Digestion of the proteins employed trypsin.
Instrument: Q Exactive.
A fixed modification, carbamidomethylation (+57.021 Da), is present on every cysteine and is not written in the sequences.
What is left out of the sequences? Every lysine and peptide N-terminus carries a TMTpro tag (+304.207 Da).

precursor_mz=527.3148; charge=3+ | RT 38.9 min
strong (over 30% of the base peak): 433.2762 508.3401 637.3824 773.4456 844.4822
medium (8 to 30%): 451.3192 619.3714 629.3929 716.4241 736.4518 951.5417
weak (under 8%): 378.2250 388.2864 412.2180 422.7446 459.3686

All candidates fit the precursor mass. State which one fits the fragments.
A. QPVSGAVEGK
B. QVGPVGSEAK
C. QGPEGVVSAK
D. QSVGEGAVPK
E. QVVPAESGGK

Candidate A, QPVSGAVEGK. b and y ions matched to peaks: 10 for A, 2 for B, 2 for C, 3 for D and 3 for E.

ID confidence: 0.99
Fragment matches: 508.3401 is y2, 844.4822 is b6, 637.3824 is y3, 433.2762 is b1, 773.4456 is b5, 451.3192 is y1, 629.3929 is b3, 619.3714 is y3-H2O, 736.4518 is y4, 716.4241 is b4, 951.5417 is y7, 412.2180 is internal PVSGA